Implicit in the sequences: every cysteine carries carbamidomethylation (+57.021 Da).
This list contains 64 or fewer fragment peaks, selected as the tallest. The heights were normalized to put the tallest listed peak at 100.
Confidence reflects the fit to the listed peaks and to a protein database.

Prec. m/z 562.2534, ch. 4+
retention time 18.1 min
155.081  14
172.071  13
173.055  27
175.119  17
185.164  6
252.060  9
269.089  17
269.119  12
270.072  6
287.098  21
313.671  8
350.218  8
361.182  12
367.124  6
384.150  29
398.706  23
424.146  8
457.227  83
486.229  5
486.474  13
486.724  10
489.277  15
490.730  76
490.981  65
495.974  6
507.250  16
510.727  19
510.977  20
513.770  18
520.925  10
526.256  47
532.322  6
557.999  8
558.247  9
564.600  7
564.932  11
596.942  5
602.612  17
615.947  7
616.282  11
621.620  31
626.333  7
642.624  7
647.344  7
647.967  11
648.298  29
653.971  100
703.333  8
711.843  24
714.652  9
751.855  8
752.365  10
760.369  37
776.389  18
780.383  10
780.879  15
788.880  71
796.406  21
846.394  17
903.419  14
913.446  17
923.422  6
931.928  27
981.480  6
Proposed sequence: DGNPGNDGPP[Oxidation]GRDGQP[Oxidation]GHKGER
ID confidence: 70%
Other candidates: none close
Measured neutral mass: 2244.984 Da
Marked peaks: y1 at 175.119, y3 at 361.182, y4 at 489.277, y5 at 626.333, y5++ at 313.671, y7 at 796.406, y7++ at 398.706, y9 at 981.480, y13++ at 711.843, y14++ at 760.369, y14+++ at 507.250, y15++ at 788.880, y15+++ at 526.256, y16++ at 846.394, y16+++ at 564.600, y17++ at 903.419, y17+++ at 602.612, y18++ at 931.928, y18+++ at 621.620, y19+++ at 653.971, y19++++ at 490.730, b2 at 173.055, b3 at 287.098, b4 at 384.150, y13-NH3++ at 703.333, y14-NH3++ at 751.855, b3-H2O at 269.089, b3-NH3 at 270.072, b4-NH3 at 367.124, b5-NH3 at 424.146, precursor-NH3++++ at 557.999, internal PG at 155.081, internal GN at 172.071, y19++++ 13C at 490.981, precursor-NH3++++ 13C at 558.247, y16+++ 13C at 564.932

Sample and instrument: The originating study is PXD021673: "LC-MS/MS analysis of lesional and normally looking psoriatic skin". The sample was sourced from Homo sapiens. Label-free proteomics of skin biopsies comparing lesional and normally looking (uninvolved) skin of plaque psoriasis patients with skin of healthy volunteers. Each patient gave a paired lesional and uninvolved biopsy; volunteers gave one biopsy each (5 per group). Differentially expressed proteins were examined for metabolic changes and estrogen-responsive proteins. The sample: material: healthy skin; clinical group: healthy volunteer. The sample was digested using trypsin. MS/MS on Q Exactive, fragmentation by HCD.